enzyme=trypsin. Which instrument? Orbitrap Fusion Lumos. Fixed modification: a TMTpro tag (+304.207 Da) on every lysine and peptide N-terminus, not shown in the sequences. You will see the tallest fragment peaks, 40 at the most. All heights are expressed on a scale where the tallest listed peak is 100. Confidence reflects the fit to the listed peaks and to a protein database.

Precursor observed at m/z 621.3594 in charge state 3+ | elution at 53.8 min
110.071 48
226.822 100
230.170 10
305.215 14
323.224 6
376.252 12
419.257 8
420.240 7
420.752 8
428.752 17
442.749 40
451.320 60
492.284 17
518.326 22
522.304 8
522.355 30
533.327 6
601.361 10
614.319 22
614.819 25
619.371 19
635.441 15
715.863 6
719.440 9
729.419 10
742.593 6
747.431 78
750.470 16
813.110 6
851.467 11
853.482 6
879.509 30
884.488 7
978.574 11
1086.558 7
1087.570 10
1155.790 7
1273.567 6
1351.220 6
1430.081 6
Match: GGVTQHVEDLAK, 0.99
Mods: only the fixed ones; Elemental formula: C69[13C]14H138N18[15N]4O25; Monoisotopic mass: 1861.0555 Da; Precursor error: +0.5 ppm; Source protein: Hypothetical abductin-like protein (Bd0834, Q6MPL5); Protein positions: 283-294; Species: Bdellovibrio bacteriovorus; Order not shown by the fragments: G1-G2
Fragment ions:
immonium H	110.071
tag ion	305.215
b2	419.257
b6(2+)	442.749
y1	451.320
b7(2+)	492.284
b3	518.326
y2	522.355
b4-H2O	601.361
b9(2+)	614.319
b9(2+) isotope	614.819
b4	619.371
y3	635.441
a5	719.440
b5-H2O	729.419
b5	747.431
y4	750.470
y5	879.509
b6	884.488
y6	978.574